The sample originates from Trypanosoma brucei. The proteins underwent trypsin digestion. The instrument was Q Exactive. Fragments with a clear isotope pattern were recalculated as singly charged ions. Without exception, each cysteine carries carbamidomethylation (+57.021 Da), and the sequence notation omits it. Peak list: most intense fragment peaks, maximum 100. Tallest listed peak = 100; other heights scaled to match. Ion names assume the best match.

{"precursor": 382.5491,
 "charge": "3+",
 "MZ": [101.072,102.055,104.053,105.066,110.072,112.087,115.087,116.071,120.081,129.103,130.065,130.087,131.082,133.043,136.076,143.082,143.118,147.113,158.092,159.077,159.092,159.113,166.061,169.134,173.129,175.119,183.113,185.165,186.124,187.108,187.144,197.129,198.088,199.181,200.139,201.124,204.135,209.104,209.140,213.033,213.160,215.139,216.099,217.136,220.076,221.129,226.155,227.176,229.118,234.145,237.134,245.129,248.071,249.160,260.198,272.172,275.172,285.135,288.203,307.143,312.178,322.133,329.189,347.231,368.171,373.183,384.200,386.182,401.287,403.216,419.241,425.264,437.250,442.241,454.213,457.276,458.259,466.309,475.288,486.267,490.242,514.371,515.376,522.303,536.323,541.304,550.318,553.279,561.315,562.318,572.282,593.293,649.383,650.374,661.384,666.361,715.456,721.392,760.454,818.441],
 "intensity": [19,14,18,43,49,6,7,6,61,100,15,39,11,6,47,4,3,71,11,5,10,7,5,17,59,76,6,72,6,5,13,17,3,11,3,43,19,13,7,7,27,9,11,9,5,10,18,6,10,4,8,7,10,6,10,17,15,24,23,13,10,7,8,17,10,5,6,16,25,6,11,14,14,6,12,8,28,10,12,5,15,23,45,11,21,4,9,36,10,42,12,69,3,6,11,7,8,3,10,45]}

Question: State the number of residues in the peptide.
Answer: It has 10 residues.

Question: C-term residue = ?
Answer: Lysine, i.e. K.

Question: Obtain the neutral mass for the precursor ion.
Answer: The expression (m/z − 1.00728) × 3 evaluates to 1144.625 Da.

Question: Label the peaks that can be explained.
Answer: 129.103 (y(1)-18) | 147.113 (y(1)) | 120.081 (immonium F) | 110.072 (immonium H) | 130.087 (y(1)-17) | 458.259 (y(4)-17) | 101.072 (immonium Q) | 347.231 (y(3)) | 386.182 (b(3)) | 572.282 (b(5)) | 475.288 (y(4)) | 661.384 (y(6)) | 260.198 (y(2)) | 760.454 (y(7)) | 368.171 (b(3)-18) | 221.129 (a(2)) | 457.276 (y(4)-18) | 384.200 (internal-FHV)

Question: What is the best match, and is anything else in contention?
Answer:
- TFHVSVQSIK: 99%

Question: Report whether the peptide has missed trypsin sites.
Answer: Zero missed sites.